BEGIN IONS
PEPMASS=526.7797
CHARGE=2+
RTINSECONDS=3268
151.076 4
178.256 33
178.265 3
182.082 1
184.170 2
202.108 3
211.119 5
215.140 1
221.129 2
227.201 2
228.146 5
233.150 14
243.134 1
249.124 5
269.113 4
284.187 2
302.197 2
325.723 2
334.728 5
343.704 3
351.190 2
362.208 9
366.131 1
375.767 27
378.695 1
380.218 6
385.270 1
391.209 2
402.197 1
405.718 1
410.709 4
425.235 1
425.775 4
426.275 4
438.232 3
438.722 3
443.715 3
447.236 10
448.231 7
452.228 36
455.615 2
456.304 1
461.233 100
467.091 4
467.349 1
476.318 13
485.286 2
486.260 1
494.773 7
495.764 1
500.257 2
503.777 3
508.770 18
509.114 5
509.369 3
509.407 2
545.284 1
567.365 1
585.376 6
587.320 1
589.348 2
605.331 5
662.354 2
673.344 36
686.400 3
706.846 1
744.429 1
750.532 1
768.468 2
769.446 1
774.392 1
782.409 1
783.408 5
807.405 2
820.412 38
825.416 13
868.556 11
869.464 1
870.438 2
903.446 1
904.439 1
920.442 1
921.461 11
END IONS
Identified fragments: 461.233 b8(2+) | 820.412 b7 | 673.344 b6 | 452.228 b8-H2O(2+) | 233.150 y2 | 825.416 y7 | 921.461 b8 | 362.208 y3-H2O | 448.231 b4 | 380.218 y3 | 605.331 y5 | 249.124 int. FT | 228.146 b2 | 211.119 b2-NH3 | 410.709 b7(2+) | 391.209 b3 | 221.129 int. FT-CO | 807.405 y7-H2O | 662.354 y6 | 215.140 y2-H2O | 545.284 b5 | 904.439 b8-NH3 | 402.197 b7-NH3(2+) | 903.446 b8-H2O | 587.320 y5-H2O
Peptide call: ARYGPQFTL 99%
Molecular formula: C49H73N13O13
Calculated monoisotopic mass: 1051.5451 Da
Share of listed intensity explained: 57%
Order taken from the database: A1-R2

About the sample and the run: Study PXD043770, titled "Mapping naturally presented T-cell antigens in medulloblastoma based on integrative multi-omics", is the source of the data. The specimen is from Homo sapiens. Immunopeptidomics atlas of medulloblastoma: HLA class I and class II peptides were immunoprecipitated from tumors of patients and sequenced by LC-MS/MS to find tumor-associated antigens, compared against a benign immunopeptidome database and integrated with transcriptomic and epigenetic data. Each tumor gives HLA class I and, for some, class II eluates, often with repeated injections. Experimental condition: material: brain tumor tissue; clinical group: medulloblastoma; extract: HLA class I immunoprecipitation (W6/32). These are peptides measured without any protease digest. MS/MS on Orbitrap Fusion Lumos, fragmentation by CID.